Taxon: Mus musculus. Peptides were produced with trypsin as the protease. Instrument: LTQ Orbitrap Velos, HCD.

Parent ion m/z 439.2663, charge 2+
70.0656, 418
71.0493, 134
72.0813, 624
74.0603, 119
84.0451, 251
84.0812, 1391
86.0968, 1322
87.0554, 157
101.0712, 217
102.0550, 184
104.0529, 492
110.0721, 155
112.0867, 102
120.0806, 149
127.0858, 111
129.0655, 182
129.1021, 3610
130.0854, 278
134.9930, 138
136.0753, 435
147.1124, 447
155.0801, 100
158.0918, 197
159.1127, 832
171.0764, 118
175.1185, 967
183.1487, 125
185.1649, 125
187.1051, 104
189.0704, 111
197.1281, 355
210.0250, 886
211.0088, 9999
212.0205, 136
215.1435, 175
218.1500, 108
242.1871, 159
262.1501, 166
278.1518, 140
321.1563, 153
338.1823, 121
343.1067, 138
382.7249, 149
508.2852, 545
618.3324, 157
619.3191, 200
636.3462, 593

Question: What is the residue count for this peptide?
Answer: The peptide is 7 residues long.

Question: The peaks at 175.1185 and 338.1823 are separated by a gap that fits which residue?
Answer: The match is tyrosine (Y): gap 163.0638, residue mass 163.0633.

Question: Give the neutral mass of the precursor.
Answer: A neutral mass of 876.518 Da follows from (m/z − 1.00728) × 2.

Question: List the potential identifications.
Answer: LKQGLYR (prob. 0.99)

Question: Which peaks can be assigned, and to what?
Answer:
84.05  imm(Q-NH3)
84.08  imm(K-NH3)
86.10  imm(L/I)
101.07  imm(Q)
112.09  imm(R-NH3)
136.08  imm(Y)
158.09  y1-NH3+
175.12  y1+
242.19  b2+
321.16  y2-NH3+
338.18  y2+
382.72  y6++
508.29  y4+
619.32  y5-NH3+
636.35  y5+

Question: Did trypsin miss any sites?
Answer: 1, C-terminal to K2.

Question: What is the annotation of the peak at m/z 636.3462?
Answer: m/z 636.3462 is due to y5+, that is, the last 5 residues (QGLYR), charge 1+.

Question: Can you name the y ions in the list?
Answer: y1, y2, y4, y5 and y6.

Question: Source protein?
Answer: ATP-citrate synthase (Acly, Q91V92), residues 1069 to 1075.